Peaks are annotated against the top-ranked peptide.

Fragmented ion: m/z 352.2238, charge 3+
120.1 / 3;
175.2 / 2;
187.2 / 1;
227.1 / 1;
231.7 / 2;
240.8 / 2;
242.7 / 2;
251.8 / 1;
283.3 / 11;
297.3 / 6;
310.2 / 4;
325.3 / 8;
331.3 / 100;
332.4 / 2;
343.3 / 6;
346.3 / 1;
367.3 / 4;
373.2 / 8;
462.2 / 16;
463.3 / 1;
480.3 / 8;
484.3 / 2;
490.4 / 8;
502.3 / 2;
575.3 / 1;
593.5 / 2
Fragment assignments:
y4+ 462.2
y5+ +I 575.3
b1+ +[TMT6plex]-H 367.3
b2+ +L 480.3
b3+ +I 593.5
b3++ 297.3
y3-H2O+ 331.3
y4+ 13C 463.3
Suggested sequence: [TMT6plex]-HLILSSR
Estimated probability: 95%
PTMs: a TMT 6/10/11-plex tag on the N-terminus | Chemical formula: C44[13C]4H84N13[15N]O12 | Monoisotopic mass: 1053.6498 Da | Bond coverage: 3 of 6 | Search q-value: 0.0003 | Protein's organism: Paratrimastix pyriformis | Order not fixed by the main ion series: L4-R7

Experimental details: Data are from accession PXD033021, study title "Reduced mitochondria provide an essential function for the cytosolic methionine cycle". organism=Paratrimastix pyriformis. The proteins had been digested by trypsin. Instrument = Orbitrap Fusion; fragmentation = CID. Fragment m/z values are accurate only to about 0.5.